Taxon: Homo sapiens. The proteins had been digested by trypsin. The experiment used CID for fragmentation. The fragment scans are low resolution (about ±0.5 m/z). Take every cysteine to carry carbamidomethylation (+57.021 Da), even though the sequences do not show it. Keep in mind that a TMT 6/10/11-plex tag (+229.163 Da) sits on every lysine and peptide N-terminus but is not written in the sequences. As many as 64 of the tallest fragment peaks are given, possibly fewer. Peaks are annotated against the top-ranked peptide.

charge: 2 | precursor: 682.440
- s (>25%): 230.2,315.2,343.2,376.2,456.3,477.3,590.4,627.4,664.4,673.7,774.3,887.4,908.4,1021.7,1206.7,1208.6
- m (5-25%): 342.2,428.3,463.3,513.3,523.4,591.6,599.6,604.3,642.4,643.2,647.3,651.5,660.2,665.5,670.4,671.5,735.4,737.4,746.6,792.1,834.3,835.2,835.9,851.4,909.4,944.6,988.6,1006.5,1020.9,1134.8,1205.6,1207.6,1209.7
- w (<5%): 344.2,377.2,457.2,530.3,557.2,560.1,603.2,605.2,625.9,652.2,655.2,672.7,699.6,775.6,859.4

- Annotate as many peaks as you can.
  1021.7 is y7 | 673.7 is precursor-H2O^2 | 908.4 is y6 | 343.2 is b1 | 376.2 is y1 | 456.3 is b2 | 477.3 is y2 | 627.4 is b4 | 590.4 is y3 | 315.2 is a1 | 774.3 is b5 | 887.4 is b6 | 737.4 is y4 | 851.4 is y5 | 988.6 is b7 | 513.3 is b3 | 909.4 is y6 iso1 | 428.3 is a2 | 377.2 is y1 iso1 | 457.2 is b2 iso1

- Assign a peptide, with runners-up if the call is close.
  ILGNFLTK
Conf.: 99%
Next best: none close

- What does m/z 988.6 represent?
  That's b7 at m/z 988.6, in other words the first 7 residues (ILGNFLT), charge 1+.